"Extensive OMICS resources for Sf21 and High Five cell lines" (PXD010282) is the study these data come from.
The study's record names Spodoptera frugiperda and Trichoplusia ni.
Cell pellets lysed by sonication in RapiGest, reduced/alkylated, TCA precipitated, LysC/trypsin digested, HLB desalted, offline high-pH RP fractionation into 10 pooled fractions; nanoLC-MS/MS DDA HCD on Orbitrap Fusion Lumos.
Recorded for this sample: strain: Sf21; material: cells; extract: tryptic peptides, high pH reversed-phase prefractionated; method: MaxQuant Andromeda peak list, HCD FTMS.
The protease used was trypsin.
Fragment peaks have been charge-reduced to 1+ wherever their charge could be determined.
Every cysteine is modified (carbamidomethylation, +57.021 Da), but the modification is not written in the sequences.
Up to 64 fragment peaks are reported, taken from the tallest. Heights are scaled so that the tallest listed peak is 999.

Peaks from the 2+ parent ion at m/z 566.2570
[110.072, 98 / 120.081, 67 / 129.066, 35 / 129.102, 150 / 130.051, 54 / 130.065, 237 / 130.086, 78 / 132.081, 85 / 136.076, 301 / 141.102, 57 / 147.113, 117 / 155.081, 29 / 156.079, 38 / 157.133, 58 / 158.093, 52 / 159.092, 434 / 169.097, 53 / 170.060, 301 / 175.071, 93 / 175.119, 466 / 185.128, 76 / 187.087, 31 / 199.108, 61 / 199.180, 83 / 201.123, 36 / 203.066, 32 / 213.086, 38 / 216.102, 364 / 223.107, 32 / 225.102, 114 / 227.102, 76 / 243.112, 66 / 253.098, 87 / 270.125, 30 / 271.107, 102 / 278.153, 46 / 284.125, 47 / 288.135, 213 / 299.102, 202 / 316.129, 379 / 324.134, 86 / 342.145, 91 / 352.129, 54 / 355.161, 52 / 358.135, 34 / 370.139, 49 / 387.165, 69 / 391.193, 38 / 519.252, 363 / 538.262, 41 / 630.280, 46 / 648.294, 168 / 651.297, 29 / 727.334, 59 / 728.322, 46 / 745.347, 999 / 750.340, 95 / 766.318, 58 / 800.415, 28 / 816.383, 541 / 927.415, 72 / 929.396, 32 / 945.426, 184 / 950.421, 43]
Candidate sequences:
  WEAPEGATDR (prob. 0.99)
PTMs: none | Formula: C48H70N14O18 | Share of listed intensity explained: 55% | Bond coverage: 7 of 9 | Observed mass: 1130.499 Da | Stretches of unproven order: G6-A7, T8-D9
Labelled peaks: int(GA) = 129.07; int(AP-CO) = 141.10; y1-NH3 = 158.09; immonium W = 159.09; int(AP) = 169.10; y1 = 175.12; int(PE-CO) = 199.11; int(PE) = 227.10; int(PEG) = 284.13; a2 = 288.14; b2 = 316.13; int(APEG) = 355.16; b3 = 387.17; y3 = 391.19; y5 = 519.25; y6-H2O = 630.28; y6 = 648.29; y7-H2O = 727.33; y7-NH3 = 728.32; y7 = 745.35; y8 = 816.38; y9-H2O = 927.42; y9 = 945.43